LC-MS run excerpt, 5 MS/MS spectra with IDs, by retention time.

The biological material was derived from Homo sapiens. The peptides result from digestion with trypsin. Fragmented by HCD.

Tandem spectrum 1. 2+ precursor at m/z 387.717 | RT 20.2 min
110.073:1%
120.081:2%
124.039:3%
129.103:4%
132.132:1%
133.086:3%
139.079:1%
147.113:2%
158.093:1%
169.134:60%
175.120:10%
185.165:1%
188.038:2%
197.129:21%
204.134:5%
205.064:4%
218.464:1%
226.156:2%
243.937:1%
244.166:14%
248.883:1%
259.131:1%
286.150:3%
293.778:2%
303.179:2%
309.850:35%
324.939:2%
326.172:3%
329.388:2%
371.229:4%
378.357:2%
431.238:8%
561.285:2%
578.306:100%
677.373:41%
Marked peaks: y4 578.306, a2 169.134, y5 677.373, b2 197.129, y1 175.120, y3 431.238, y2-NH3 286.150, y2 303.179, y4-NH3 561.285, immonium F 120.081, y1-NH3 158.093
Match: PVFQQR
Probability: 99%

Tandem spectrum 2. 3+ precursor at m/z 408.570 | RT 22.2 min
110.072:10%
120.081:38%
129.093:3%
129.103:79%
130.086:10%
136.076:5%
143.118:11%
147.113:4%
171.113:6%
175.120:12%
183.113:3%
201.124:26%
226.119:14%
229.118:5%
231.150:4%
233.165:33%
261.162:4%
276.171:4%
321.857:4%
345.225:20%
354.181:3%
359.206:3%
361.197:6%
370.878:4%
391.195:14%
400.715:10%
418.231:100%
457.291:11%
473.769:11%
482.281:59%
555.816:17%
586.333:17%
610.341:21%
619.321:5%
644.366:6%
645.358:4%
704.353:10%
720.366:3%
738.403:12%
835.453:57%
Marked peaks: y7(2+) 418.231, y4 482.281, y7 835.453, immonium F 120.081, a2 233.165, y5 610.341, y3 345.225, y9(2+) 555.816, int PQ 226.119, y1 175.120, y6 738.403, y8-NH3(2+) 473.769, int GI-CO 143.118, immonium H 110.072, y6-NH3(2+) 361.197, int GI 171.113, int FK 276.171, y9(3+) 370.878, y8(3+) 321.857, b2 261.162, int PQQ 354.181
Match: LFKPQQHGIR
Probability: 90%

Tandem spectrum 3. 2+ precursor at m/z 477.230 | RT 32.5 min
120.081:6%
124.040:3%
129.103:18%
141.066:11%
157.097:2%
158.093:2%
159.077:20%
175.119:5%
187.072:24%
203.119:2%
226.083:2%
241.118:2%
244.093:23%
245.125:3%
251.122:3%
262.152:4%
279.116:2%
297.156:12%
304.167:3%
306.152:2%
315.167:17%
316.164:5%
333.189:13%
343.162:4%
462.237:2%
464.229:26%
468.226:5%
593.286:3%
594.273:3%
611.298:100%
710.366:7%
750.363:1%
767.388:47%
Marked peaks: y5 611.298, y7 767.388, y4 464.229, b2 187.072, b3 244.093, a2 159.077, int GV-CO 129.103, a4 315.167, y3 333.189, y6 710.366, immonium F 120.081, y1 175.119, precursor-H2O(2+) 468.226, y3-NH3 316.164, b4 343.162, y2 262.152, y2-NH3 245.125, int FM-CO 251.122, int GVF 304.167, y5-NH3 594.273, y5-H2O 593.286, y5(2+) 306.152, int FM 279.116, b3-H2O 226.083, y1-NH3 158.093, int GV 157.097, y7-NH3 750.363
Match: GEGVFMASR
Probability: 99%

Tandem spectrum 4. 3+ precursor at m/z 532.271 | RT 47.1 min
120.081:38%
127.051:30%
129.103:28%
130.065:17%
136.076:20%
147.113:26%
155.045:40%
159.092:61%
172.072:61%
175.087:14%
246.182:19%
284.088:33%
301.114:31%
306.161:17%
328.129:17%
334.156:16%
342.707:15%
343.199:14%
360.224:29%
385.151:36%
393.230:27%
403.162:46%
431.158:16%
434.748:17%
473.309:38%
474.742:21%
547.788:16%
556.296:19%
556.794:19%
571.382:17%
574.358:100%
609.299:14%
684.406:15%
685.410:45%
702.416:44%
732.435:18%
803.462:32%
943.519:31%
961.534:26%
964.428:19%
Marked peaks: y5 574.358, b2 172.072, immonium W 159.092, y6 702.416, b2-NH3 155.045, y4 473.309, immonium F 120.081, b3-NH3 284.088, y7 803.462, y9-H2O 943.519, b3 301.114, y3 360.224, y1-H2O 129.103, y7-H2O(2+) 393.230, y9 961.534, y1 147.113, y2 246.182, int FW-CO 306.161, int FW 334.156, b4-NH3 431.158, y6-H2O(2+) 342.707, y6-H2O 684.406, y3-NH3 343.199
Match: GNEFWGTTQTLNVK
Probability: 99%

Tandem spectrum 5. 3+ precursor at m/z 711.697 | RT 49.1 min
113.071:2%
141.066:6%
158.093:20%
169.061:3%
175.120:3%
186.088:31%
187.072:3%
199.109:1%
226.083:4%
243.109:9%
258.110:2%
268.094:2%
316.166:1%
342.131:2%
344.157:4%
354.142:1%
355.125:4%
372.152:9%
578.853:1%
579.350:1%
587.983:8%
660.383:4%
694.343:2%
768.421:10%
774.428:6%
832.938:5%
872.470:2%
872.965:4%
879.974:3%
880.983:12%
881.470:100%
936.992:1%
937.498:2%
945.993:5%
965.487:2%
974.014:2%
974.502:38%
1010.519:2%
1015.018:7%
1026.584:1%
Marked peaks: y14(2+) 881.470, y16(2+) 974.502, b2 186.088, a2 158.093, y12(2+) 768.421, b3 243.109, b4 372.152, y6 774.428, y15(2+) 945.993, y13(2+) 832.938, b4-NH3 355.125, y10(2+) 660.383, y14-NH3(2+) 872.965, b3-NH3 226.083, a4 344.157, b2-NH3 169.061, int GE 187.072, y1 175.120, int PEN[Deamidated] 342.131, y15-H2O(2+) 13C 937.498, y14-H2O(2+) 872.470, int AGE 258.110, b4-H2O 354.142, y8-NH3 1026.584, y15-H2O(2+) 936.992, y9(2+) 13C 579.350, y9(2+) 578.853
Match: NAGEPEN[Deamidated]TYILRPVFQQR
Probability: 99%